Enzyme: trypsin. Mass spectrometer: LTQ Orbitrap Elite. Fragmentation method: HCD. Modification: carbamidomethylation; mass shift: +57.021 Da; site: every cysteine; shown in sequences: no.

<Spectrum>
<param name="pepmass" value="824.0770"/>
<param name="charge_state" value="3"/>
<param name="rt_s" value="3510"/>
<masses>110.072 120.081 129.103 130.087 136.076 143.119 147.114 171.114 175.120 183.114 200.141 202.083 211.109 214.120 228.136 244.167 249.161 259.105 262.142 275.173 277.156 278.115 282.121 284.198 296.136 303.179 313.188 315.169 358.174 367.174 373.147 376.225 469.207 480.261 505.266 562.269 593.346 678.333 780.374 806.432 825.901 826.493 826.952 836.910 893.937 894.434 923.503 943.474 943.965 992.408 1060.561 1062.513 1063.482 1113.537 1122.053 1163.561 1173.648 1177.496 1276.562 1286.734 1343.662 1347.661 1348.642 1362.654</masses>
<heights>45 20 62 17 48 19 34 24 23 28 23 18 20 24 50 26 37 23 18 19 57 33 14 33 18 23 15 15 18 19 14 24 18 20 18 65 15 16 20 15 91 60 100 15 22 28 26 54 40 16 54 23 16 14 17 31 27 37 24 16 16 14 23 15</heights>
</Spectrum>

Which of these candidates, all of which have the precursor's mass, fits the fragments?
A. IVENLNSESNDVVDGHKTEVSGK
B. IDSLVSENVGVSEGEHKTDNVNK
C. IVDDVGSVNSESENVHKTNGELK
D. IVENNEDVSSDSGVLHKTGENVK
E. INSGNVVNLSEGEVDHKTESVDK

E

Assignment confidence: 99%
Peak identities: 110.072 imm. H | 129.103 y1-H2O | 130.087 y1-NH3 | 147.114 y1 | 200.141 a2 | 211.109 b2-NH3 | 228.136 b2 | 259.105 internal-NSG | 262.142 y2 | 313.188 internal-NVV | 315.169 b3 | 358.174 internal-SGNV | 373.147 internal-NSGN | 469.207 b5-NH3 | 480.261 internal-VDHK | 678.333 y6 | 780.374 y14++ | 806.432 y7 | 836.910 y15++ | 893.937 y16++ | 894.434 y16++ M+1 | 1113.537 y21-NH3++ | 1122.053 y21++ | 1343.662 y12